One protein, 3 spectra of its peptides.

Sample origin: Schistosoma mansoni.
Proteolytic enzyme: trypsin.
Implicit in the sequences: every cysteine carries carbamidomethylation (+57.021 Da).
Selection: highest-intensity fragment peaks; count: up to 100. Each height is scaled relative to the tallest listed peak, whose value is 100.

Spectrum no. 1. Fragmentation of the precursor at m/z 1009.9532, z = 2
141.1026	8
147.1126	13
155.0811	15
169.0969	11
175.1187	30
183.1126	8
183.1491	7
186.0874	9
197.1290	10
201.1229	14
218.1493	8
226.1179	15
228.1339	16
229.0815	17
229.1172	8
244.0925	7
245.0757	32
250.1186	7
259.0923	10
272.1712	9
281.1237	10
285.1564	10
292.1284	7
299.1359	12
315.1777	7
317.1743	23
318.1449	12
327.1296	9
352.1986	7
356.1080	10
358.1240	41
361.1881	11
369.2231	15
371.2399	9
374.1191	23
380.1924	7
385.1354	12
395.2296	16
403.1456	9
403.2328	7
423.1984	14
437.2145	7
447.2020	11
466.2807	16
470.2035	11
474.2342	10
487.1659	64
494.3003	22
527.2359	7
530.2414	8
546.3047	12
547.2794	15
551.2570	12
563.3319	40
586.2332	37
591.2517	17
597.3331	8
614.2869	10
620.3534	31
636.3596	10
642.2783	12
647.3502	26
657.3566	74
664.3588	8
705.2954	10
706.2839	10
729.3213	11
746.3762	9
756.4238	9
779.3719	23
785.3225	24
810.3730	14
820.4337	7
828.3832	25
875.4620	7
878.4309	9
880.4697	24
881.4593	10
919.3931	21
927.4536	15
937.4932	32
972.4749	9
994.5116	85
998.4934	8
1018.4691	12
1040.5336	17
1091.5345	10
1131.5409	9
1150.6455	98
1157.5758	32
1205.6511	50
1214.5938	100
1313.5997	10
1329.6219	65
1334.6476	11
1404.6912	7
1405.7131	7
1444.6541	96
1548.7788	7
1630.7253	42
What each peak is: 175.1187 is y1 +R; 272.1712 is y2 +P; 369.2231 is y3 +P; 466.2807 is y4 +P; 563.3319 is y5 +P; 620.3534 is y6 +G; 880.4697 is y8 +PY; 937.4932 is y9 +G; 994.5116 is y10 +G; 1157.5758 is y11 +Y; 1214.5938 is y12 +G; 1329.6219 is y13 +D; 1444.6541 is y14 +D; 1630.7253 is y15 +W; 318.1449 is b3 +YGP; 352.1986 is y3-NH3; 546.3047 is y5-NH3; 226.1179 is GPA internal; 470.2035 is PAWD internal
Best hit: YGPAWDDGYGGPYGPPPPR
Conf.: near certain
Alternatives: none

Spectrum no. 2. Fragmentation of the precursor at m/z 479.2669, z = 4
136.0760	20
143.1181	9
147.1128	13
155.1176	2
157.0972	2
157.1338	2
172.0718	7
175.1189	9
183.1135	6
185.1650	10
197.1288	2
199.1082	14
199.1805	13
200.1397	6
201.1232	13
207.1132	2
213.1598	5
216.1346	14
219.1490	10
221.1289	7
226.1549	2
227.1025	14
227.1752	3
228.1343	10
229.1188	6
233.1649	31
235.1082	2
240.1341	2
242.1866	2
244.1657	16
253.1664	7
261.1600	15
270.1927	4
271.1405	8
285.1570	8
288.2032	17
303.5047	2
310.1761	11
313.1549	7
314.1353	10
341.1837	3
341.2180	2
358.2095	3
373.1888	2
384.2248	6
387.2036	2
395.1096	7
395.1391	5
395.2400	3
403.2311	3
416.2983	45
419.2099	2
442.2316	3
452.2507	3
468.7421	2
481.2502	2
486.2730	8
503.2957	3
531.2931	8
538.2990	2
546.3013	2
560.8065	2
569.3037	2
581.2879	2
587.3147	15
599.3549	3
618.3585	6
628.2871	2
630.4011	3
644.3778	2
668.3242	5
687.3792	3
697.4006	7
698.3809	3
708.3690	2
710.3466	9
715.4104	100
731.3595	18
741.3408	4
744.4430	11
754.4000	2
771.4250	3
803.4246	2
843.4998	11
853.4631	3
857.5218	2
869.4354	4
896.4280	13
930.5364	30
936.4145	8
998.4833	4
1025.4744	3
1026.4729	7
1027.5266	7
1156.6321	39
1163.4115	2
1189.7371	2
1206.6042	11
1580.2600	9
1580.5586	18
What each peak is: 147.1128 is y1 +K; 416.2983 is y3 +LR; 618.3585 is y5 +SD; 715.4104 is y6 +P; 358.2095 is y6²⁺; 843.4998 is y7 +K; 930.5364 is y8 +S; 1156.6321 is y10 +PE; 261.1600 is b2 +IF; 531.2931 is b5 +VGN; 644.3778 is b6 +L; 200.1397 is y3-NH3²⁺; 697.4006 is y6-H2O; 698.3809 is y6-NH3; 233.1649 is a2; 503.2957 is a5; 271.1405 is VGN internal; 285.1570 is GNL internal; 314.1353 is PES internal; 384.2248 is VGNL internal; 442.2316 is PESK internal; 569.3037 is PSDLR internal
Best hit: IFVGNLNPESKPSDLRK
Conf.: near certain
Alternatives: none

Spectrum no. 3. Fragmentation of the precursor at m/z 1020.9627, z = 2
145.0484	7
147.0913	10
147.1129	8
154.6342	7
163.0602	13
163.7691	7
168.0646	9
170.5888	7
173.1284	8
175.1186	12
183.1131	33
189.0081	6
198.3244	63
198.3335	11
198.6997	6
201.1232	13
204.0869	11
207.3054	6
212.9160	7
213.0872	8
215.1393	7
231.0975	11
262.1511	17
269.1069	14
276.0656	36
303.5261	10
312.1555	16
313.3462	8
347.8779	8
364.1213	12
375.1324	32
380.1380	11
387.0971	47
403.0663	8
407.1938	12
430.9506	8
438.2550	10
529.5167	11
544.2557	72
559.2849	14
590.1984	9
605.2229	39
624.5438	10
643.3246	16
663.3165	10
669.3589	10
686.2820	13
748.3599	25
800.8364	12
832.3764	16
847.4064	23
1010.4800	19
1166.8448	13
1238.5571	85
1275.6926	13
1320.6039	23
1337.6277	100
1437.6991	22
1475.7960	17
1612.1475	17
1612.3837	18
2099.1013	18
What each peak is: 147.1129 is y1 +K; 407.1938 is y3 +ME; 544.2557 is y4 +H; 643.3246 is y5 +V; 847.4064 is y7 +GF; 1010.4800 is y8 +Y; 1238.5571 is y10 +NN; 1337.6277 is y11 +V; 201.1232 is b2 +VT; 605.2229 is b5 +ECD; 1320.6039 is y11-NH3; 183.1131 is b2-H2O; 312.1555 is b3-H2O; 686.2820 is b6-H2O; 173.1284 is a2; 213.0872 is TE-H2O internal; 231.0975 is TE internal; 269.1069 is HM internal; 276.0656 is CD internal; 375.1324 is CDV internal
Best hit: VTECDVVNNYGFVHMEK
Conf.: near certain
Alternatives: none

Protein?
Putative rna binding motif protein 4,lark (G4V7B4).

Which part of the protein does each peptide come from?
IFVGNLNPESKPSDLRK (4-20), VTECDVVNNYGFVHMEK (28-44), YGPAWDDGYGGPYGPPPPR (117-135).

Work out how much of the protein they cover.
Coverage by residue: 53 of 286 (19%).